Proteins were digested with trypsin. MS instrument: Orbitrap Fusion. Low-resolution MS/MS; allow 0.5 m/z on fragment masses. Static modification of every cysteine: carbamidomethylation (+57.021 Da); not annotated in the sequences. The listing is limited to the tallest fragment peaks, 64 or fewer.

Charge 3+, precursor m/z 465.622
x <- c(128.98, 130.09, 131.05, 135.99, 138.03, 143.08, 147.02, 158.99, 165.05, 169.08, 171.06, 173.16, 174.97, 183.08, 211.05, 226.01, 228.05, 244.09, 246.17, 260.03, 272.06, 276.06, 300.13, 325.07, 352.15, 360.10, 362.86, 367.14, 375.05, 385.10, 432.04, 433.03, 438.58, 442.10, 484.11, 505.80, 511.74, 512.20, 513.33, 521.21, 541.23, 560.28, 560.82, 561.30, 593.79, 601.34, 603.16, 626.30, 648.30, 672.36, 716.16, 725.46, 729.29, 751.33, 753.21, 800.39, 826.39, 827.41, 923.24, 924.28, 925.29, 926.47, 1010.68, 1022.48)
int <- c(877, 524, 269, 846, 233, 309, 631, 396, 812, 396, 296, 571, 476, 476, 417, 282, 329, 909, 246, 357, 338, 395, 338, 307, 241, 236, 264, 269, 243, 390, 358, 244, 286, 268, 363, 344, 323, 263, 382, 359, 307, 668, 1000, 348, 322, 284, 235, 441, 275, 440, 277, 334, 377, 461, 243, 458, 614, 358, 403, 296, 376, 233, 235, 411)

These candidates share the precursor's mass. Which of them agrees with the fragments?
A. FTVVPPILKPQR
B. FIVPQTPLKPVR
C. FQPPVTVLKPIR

C, sequence FQPPVTVLKPIR. Compare the matched b and y ions: 1 for A, 4 for B and 14 for C.

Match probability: 0.99
Ion assignments:
174.97,y1
276.06,b2 or y7+++
367.14,y3-H2O
385.10,y3
442.10,a4 or b8++
505.80,b9++
511.74,y9++
513.33,y4
560.82,y10++
626.30,y5
725.46,y6
826.39,y7
827.41,y7 13C
1022.48,y9